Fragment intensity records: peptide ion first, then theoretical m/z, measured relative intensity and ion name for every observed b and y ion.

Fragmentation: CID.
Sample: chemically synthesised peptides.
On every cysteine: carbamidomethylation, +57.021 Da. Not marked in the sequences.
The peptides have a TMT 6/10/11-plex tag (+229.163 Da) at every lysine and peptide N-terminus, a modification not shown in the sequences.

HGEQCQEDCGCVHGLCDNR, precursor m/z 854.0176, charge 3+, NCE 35
1136.446	100 b17^2+
734.325	47 y6
913.864	29 b13^2+
1213.510	28 b8
871.384	26 y7
289.162	20 y2
674.271	20 y11^2+
942.375	13 b14^2+
564.219	11 y4
1098.484	11 b7
795.800	10 b11^2+
998.917	10 b15^2+
607.259	9 b8^2+
436.196	8 y7^2+
796.306	8 y13^2+
970.452	8 y8
1097.412	8 y18^2+
677.304	7 y5
681.352	7 b4
1689.662	7 b12
553.293	6 b3
715.785	6 b10^2+
1193.467	6 b18^2+
687.274	5 b9^2+
731.785	5 y12^2+
969.441	5 b6
1187.504	5 y10
367.229	4 b1
485.224	4 b6^2+
594.256	4 y10^2+
549.745	3 b7^2+
565.745	3 y9^2+
1078.932	3 b16^2+
1130.483	3 y9
1347.535	3 y11
341.180	2 b4^2+
404.189	2 y3
841.382	2 b5
845.334	2 b12^2+
940.351	2 y15^2+
1004.380	2 y16^2+
1373.541	2 b9
1430.563	2 b10
1462.562	2 y12
1590.593	2 b11
1591.605	2 y13
339.155	1 y5^2+
424.251	1 b2

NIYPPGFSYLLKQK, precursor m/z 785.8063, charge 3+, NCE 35
868.529	100 y11^2+
620.361	38 b3
950.061	30 y12^2+
457.297	19 b2
820.003	16 y10^2+
344.213	12 b1
861.592	11 y3
926.542	11 b12^2+
974.676	8 y4
504.334	7 y2
1006.603	7 y13^2+
376.276	6 y1
487.842	5 y4^2+
544.384	5 y5^2+
771.476	5 y9^2+
990.572	5 b13^2+
1087.760	5 y5
625.915	4 y6^2+
669.431	4 y7^2+
871.488	4 b6
717.413	3 b4
742.966	3 y8^2+
1105.588	3 b8
431.300	2 y3^2+
1018.556	2 b7
1268.651	2 b9
1337.856	2 y7
1638.998	2 y10
1736.051	2 y11
1250.824	1 y6
1381.735	1 b10

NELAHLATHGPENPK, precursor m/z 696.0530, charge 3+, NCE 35
870.488	100 y6
473.256	70 b2
871.973	70 y14^2+
637.346	67 b10^2+
813.467	65 y5
504.277	46 y7^2+
657.377	41 b4
608.835	35 b9^2+
685.873	35 b11^2+
587.371	34 y3
489.782	31 b7^2+
586.340	31 b3
750.394	31 b12^2+
646.862	25 y10^2+
794.436	24 b5
554.801	22 y8^2+
540.306	21 b8^2+
454.264	20 b6^2+
978.557	20 b7
376.276	19 y1
397.722	19 b5^2+
907.520	18 b6
590.320	13 y9^2+
715.391	11 y11^2+
716.414	11 y4
1007.547	9 y7
1079.605	8 b8
435.748	7 y6^2+
1108.595	5 y8
344.213	4 b1
855.942	3 b14^2+
1179.632	3 y9
1216.664	3 b9
407.237	2 y5^2+
358.711	1 y4^2+

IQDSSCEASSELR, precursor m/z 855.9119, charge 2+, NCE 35
586.340	100 b3
1125.484	98 y10
662.347	32 y6
1368.570	26 y12
1423.621	23 b11
1049.477	21 b7
343.254	16 b1
1120.514	15 b8
1240.511	14 y11
288.203	13 y2
1536.705	13 b12
471.313	12 b2
673.372	11 b4
760.404	10 b5
1207.546	7 b9
791.389	6 y7
591.310	5 y5
920.435	5 b6
951.420	5 y8
684.788	4 y12^2+
1038.452	4 y9
1294.578	3 b10
417.246	2 y3
504.278	2 y4
519.730	2 y9^2+
563.246	1 y10^2+

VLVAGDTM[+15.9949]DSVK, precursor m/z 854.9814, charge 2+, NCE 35
562.376	100 y3
784.477	78 b6
1147.587	67 b9
541.391	56 b3
1168.572	56 y9
612.428	44 b4
925.486	44 y6
376.276	33 y1
442.323	33 b2
1097.535	33 y8
329.239	22 b1
824.439	22 y5
1267.640	22 y10
1380.724	22 y11
1333.687	11 b11

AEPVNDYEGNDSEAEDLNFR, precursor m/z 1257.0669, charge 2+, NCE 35
1080.496	100 y9
855.441	83 b6
1658.693	66 y14
1433.638	61 b11
549.314	48 y4
1366.587	36 y12
430.250	33 b2
1147.547	33 b8
864.421	26 y7
1964.819	24 b16
664.341	16 y5
1018.504	13 b7
626.371	11 b4
740.414	10 b5
1649.713	10 b13
1849.793	9 b15
1195.523	8 y10
1318.611	8 b10
1495.630	8 y13
1773.720	7 y15
1887.763	7 y16
1204.568	6 b9
527.303	4 b3
598.265	4 y10^2+
793.384	4 y6
993.464	4 y8
1309.566	4 y11
1042.446	3 y18^2+
1520.670	3 b12
1720.750	3 b14
436.230	2 y3
1986.831	1 y17

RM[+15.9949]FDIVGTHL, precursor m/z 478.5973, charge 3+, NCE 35
583.315	100 b8^2+
398.205	72 b4^2+
451.243	33 y8^2+
651.845	33 b9^2+
639.382	28 y6
533.307	17 b2
269.161	11 y2
427.230	11 y4